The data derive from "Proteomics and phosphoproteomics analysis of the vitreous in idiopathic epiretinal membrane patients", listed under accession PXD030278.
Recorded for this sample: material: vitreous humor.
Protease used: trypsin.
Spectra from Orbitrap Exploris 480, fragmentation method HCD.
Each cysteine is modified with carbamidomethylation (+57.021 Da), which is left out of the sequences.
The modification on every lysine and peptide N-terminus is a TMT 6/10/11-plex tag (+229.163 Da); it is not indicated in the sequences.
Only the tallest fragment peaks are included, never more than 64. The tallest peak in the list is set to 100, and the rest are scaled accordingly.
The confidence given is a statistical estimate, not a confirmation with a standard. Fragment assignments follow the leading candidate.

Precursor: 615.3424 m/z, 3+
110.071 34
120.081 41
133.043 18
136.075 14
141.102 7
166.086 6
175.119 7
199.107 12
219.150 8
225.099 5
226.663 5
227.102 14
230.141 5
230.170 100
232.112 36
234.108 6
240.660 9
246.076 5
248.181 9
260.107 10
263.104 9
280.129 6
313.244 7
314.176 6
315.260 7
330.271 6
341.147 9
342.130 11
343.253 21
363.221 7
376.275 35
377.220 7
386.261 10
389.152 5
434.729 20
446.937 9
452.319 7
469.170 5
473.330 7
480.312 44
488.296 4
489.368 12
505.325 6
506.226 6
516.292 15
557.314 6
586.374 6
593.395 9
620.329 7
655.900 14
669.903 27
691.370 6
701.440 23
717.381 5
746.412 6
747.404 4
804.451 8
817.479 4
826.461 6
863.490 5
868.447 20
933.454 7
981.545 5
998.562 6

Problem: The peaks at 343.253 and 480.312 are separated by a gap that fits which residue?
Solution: Gap of 137.059 observed, consistent with residue mass 137.059 for histidine (H).

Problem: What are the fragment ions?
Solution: 166.086 -> y1, 280.129 -> y2, 506.226 -> y4, 863.490 -> y5, 343.253 -> b1, 480.312 -> b2, 240.660 -> b2^2, 593.395 -> b3, 377.220 -> b4^2, 868.447 -> b5, 434.729 -> b5^2, 981.545 -> b6, 669.903 -> b7^2, 263.104 -> y2-NH3, 315.260 -> a1, 452.319 -> a2, 341.147 -> int PEN, 389.152 -> int LCD, 586.374 -> int DIK, 110.071 -> H immonium, 120.081 -> F immonium, 133.043 -> C(cam) immonium, 230.170 -> tag ion

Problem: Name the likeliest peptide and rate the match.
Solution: LHLCDIKPENF
Match confidence: 99%
Could also be: none

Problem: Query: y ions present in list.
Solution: y1, y2, y4 and y5.